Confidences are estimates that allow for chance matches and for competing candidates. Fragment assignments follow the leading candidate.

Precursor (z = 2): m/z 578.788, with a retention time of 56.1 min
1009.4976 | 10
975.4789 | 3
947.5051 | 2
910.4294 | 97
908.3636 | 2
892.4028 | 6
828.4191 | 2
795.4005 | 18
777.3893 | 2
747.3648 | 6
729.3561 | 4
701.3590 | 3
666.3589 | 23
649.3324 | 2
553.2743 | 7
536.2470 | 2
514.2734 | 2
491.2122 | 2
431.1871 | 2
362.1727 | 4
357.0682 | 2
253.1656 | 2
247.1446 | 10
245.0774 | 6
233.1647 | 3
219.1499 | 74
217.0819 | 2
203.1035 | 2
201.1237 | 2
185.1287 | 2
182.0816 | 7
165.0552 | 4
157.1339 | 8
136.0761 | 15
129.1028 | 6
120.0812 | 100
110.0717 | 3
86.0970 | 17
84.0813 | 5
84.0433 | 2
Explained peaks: y1 (182.0816), y4 (553.2743), y5 (666.3589), y6 (795.4005), y7 (910.4294), y8 (1009.4976), b2 (247.1446), b3 (362.1727), b4 (491.2122), y4-NH3 (536.2470), y5-NH3 (649.3324), y6-H2O (777.3893), a2 (219.1499), int DE-CO (217.0819), int DE (245.0774), Imm-E-H2O (84.0433), Imm-L/I (86.0970), Imm-F (120.0812), Imm-Y (136.0761)
Best hit: FVDEIRSQY (99%)
PTMs: none
Elemental formula: C52H77N13O17
Monoisotopic mass: 1155.5560 Da
Protein match: DNA topoisomerase I, mitochondrial (TOP1MT, Q969P6)
Taxon: Homo sapiens
Precursor neutral mass: 1155.561 Da

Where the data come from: The sample was taken from Homo sapiens. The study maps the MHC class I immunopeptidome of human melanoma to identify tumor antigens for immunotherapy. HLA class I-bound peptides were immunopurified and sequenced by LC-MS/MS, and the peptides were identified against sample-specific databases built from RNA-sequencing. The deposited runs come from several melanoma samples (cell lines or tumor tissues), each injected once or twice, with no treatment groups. These are peptides measured without any protease digest. Data were collected on orbitrap.